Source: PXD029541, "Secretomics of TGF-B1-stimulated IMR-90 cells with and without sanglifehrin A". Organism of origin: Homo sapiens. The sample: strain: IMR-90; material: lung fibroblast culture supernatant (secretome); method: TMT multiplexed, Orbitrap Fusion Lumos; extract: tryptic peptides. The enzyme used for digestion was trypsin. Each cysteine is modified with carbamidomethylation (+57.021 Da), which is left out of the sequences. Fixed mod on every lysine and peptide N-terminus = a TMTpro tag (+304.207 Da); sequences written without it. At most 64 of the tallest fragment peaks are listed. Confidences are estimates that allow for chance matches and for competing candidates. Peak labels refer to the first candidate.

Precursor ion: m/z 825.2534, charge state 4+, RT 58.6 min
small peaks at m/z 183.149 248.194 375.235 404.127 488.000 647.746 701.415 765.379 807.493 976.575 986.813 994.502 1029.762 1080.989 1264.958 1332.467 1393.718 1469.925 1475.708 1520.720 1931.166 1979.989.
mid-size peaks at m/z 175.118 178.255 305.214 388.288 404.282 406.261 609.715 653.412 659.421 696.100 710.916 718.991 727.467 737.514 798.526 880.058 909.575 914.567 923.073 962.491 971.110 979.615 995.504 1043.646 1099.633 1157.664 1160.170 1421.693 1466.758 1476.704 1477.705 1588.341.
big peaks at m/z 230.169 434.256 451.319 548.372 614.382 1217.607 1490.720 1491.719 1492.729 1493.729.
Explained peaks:
451.319	y1
614.382	y2
727.467	y3
1099.633	y7
737.514	b1
718.991	b5++
923.073	b9++
979.615	b10++
653.412	b10+++
1043.646	b11++
696.100	b11+++
807.493	y4-NH3
914.567	b9-NH3++
971.110	b10-NH3++
305.214	whole tag
Leading candidate: KKPVAGTYSLQISSTPLYK
Estimated probability: 99%
PTMs: only the fixed ones
Precursor error: -0.3 ppm
Backbone bonds with an ion: 9 of 18
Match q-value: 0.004
Source protein: Fibrillin-1 (FBN1, P35555)
Residues: 2820-2838
Protein's organism: Homo sapiens